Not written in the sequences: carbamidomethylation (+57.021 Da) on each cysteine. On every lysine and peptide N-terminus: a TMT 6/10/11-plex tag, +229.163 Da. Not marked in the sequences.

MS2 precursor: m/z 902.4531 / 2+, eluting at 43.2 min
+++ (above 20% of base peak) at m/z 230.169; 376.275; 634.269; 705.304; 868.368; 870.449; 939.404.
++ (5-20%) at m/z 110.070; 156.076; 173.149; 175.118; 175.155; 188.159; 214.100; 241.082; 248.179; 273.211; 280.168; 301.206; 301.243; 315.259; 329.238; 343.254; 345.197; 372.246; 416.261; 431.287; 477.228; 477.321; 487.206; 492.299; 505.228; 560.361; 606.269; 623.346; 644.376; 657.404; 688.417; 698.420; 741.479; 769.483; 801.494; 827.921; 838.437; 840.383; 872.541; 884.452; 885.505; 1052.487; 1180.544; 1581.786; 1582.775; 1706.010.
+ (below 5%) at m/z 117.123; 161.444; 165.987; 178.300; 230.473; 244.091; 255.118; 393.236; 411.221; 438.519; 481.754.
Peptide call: DCEAYALQM[+15.9949]TK [very high, 99%]
Modifications: oxidation on M9; Formula: C71[13C]8H128N16[15N]2O25S2; Precursor error: -1.8 ppm; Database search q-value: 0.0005; Neutral mass: 1802.892 Da; Residues the ladder does not order: none
Interpreted peaks: 230.169 is tag ion, 345.197 is b1, 376.275 is y1, 477.228 is a2, 477.321 is y2, 505.228 is b2, 560.361 is y3-CH4SO, 606.269 is a3, 634.269 is b3, 688.417 is y4-CH4SO, 705.304 is b4, 868.368 is b5, 870.449 is precursor-CH4SO(2+), 872.541 is y6-CH4SO, 939.404 is b6, 1052.487 is b7, 1180.544 is b8

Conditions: Species in the dataset: Homo sapiens and Mus musculus. Sample details: method: TMT isobaric labelling, high pH reversed-phase fractionation, nanoLC-MS/MS DDA; fraction: fraction 10. For digestion, trypsin was used. Fragmentation | HCD.